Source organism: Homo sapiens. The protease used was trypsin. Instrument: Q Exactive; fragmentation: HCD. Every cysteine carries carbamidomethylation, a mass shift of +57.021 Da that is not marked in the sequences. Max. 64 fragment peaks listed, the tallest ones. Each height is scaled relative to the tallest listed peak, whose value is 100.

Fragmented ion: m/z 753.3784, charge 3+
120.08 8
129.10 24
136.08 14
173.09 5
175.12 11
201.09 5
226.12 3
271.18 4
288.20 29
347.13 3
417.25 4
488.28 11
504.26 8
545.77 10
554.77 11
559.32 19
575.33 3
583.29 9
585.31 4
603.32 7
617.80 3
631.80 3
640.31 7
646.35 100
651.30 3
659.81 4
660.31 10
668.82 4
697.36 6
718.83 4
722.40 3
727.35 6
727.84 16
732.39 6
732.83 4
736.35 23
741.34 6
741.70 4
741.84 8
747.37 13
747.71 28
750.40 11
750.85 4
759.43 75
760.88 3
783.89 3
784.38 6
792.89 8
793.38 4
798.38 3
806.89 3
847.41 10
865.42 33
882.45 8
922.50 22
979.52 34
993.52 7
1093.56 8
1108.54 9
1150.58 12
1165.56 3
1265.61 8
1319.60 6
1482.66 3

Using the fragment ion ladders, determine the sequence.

Precursor neutral mass is 2257.113 Da (m/z 753.3784, charge state 3+).

y fragments, read from the C-terminus, starting with one water and one proton (19.018):
y1 175.12: +156.10 = R
y2 288.20: +113.08 = L/I
y3 417.25: +129.05 = E
y4 488.28: +71.03 = A
y5 559.32: +71.04 = A
y6 646.35: +87.03 = S
y7 759.43: +113.08 = L/I
y8 922.50: +163.07 = Y
y9 979.52: +57.02 = G
y10 1093.56: +114.04 = N
y11 1150.58: +57.02 = G
y12 1265.61: +115.03 = D
Beyond the last y ion, up to the whole peptide (MH+): 992.51 = unidentified residues

b series | from N-terminus | start H+ (1.007):
b2 201.09: +200.08 = a gap (could be A + E, in either order)
b4 504.26: +303.17 = a gap (could be F + R, in either order)
b5 603.32: +99.06 = V
b7 865.42: +262.10 = a gap (could be D + F, or M + M, in either order)
b8 993.52: +128.10 = K
b9 1108.54: +115.02 = D
b10 1165.56: +57.02 = G

Reading, N- to C-terminus: (200.08 Da)(303.17 Da)V(262.10 Da)KDGNGYLSAAELR (unresolved stretches are given as masses). I and L are not distinguished.

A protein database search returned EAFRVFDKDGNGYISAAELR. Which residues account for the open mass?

EA weighs 200.080, for the gap of 200.08.
FR weighs 303.170, for the gap of 303.17.
FD weighs 262.095, for the gap of 262.10.
Peptide mass: 2257.113 Da (calculated).

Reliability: confident
Peak assignments:
imm F 120.08
imm Y 136.08
a(2) 173.09
y(1) 175.12
b(2) 201.09
y(2)-NH3 271.18
y(2) 288.20
y(3) 417.25
y(4) 488.28
b(4) 504.26
b(9)-H2O++ 545.77
b(9)++ 554.77
y(5) 559.32
a(5) 575.33
b(10)++ 583.29
b(5)-H2O 585.31
b(5) 603.32
b(11)-NH3++ 631.80
b(11)++ 640.31
y(6) 646.35
b(12)-H2O++ 659.81
b(12)-NH3++ 660.31
b(12)++ 668.82
y(13)++ 697.36
b(6)-H2O 732.39
b(13)-H2O++ 741.34
b(13)-NH3++ 741.84
precursor-H2O+++ 747.37
precursor-NH3+++ 747.71
y(7) 759.43
b(14)-NH3++ 798.38
b(14)++ 806.89
b(7)-H2O 847.41
b(7) 865.42
y(8) 922.50
y(9) 979.52
b(8) 993.52
y(10) 1093.56
b(9) 1108.54
y(11) 1150.58
b(10) 1165.56
y(12) 1265.61
b(12)-NH3 1319.60
b(13)-NH3 1482.66